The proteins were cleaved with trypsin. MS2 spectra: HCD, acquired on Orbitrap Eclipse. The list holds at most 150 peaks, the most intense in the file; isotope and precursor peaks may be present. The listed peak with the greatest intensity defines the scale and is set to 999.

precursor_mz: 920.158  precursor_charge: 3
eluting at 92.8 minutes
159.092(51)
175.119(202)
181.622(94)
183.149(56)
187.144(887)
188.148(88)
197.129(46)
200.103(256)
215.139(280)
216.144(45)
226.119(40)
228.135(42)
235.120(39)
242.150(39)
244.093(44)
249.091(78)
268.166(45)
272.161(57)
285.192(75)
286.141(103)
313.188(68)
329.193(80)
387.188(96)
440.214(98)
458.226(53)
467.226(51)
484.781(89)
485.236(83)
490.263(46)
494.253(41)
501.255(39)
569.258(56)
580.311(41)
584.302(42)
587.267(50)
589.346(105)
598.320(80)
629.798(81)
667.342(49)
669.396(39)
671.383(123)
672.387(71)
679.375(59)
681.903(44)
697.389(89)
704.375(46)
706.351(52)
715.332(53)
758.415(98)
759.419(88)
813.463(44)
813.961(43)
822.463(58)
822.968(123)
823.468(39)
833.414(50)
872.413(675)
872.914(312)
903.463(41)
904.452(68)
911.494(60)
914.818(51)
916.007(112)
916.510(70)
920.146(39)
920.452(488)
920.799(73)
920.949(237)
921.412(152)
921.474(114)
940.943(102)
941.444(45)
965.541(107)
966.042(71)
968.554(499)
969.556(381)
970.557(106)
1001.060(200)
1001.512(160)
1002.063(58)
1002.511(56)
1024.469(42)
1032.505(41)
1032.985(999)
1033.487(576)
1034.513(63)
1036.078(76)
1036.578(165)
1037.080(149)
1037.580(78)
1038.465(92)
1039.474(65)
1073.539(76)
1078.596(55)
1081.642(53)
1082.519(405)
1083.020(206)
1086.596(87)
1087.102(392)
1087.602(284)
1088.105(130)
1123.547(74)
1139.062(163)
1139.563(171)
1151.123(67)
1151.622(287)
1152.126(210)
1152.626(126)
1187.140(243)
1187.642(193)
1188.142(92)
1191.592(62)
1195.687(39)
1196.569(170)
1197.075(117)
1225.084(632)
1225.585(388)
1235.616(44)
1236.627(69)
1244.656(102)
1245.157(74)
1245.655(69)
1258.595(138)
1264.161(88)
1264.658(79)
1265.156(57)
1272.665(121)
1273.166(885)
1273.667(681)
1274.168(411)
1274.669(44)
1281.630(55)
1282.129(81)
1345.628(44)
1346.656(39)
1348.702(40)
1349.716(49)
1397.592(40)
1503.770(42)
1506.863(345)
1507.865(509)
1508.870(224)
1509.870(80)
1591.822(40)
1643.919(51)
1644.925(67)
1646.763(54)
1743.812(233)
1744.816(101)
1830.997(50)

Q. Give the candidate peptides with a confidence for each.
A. TLGDAETAAVWHPTLNLPLSPQGTIR (99%)

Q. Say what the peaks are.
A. 159.092 [imm. W], 175.119 [y1], 187.144 [a2], 188.148 [a2 M+1], 197.129 [b2-H2O], 215.139 [b2], 216.144 [b2 M+1], 242.150 [internal AAV], 244.093 [internal GDA], 272.161 [b3], 286.141 [internal LGD], 387.188 [b4], 440.214 [b5-H2O], 458.226 [b5], 484.781 [y9^2], 494.253 [internal AVWH], 569.258 [b6-H2O], 580.311 [internal PLSPQG], 587.267 [b6], 671.383 [y6], 672.387 [y6 M+1], 758.415 [y7], 759.419 [y7 M+1], 813.463 [y15-H2O^2], 813.961 [y15-H2O^2 M+1], 822.463 [y15^2], 968.554 [y9], 969.556 [y9 M+1], 970.557 [y9 M+2], 1036.078 [y19^2], 1036.578 [y19^2 M+1], 1037.080 [y19^2 M+2], 1037.580 [y19^2 M+3], 1081.642 [y10], 1086.596 [y20^2], 1151.123 [y21^2], 1195.687 [y11], 1264.161 [y24-NH3^2], 1264.658 [y24-NH3^2 M+1], 1265.156 [y24-NH3^2 M+2], 1272.665 [y24^2], 1506.863 [y14], 1507.865 [y14 M+1], 1508.870 [y14 M+2], 1509.870 [y14 M+3], 1643.919 [y15], 1644.925 [y15 M+1]
Probably co-isolated: GAALGDLVPSHPPGFSPC(cam)PAEDLFPGR [z=3] - 200.103 [b3], 313.188 [b4], 329.193 [y3], 485.236 [b6], 589.346 [y5], 598.320 [b7], 697.389 [b8], 704.375 [y6], 833.414 [y7], 904.452 [y8], 1001.512 [y9], 1258.595 [y11], 1345.628 [y12], 1503.770 [b16], 1646.763 [y15], 1743.812 [y16]